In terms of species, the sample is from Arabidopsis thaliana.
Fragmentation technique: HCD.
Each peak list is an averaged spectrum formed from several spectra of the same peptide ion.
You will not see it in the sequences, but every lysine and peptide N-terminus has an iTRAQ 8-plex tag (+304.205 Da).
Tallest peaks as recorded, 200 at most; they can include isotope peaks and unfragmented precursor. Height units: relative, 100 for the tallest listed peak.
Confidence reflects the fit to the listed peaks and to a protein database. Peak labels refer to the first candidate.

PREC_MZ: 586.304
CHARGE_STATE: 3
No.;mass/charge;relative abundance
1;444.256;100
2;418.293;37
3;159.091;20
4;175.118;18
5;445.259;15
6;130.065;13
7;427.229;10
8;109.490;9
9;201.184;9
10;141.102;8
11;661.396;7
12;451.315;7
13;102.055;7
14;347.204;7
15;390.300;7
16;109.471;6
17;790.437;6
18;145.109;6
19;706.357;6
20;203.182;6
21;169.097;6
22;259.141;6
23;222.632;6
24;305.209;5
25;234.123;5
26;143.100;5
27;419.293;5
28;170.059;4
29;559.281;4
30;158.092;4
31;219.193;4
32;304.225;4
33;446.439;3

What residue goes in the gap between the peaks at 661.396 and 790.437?
The two peaks differ by 129.041; this matches glutamate (E), residue mass 129.043.

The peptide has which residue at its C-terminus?
R (arginine).

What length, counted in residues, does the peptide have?
It contains 12 residues.

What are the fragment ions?
102.055 Imm-E, 141.102 int(PA-CO), 158.092 y1-NH3, 159.091 Imm-W, 169.097 int(PA), 175.118 y1, 222.632 y4(2+), 259.141 y2-NH3, 305.209 cleaved tag, 347.204 y3, 390.300 a1, 418.293 b1, 419.293 b1 iso1, 444.256 y4, 445.259 y4 iso1, 559.281 y5, 661.396 b3, 706.357 y6, 790.437 b4

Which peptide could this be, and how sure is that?
LWGENFFDPATR
Probability: 99%

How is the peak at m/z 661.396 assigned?
At m/z 661.396: b3, corresponding to the first 3 residues (LWG), charge 1+.

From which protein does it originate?
Elongation factor 2 (LOS1, Q9ASR1), residues 244 to 255.

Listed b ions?
b1, b3 and b4.

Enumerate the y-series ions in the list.
y1, y3, y4, y5 and y6.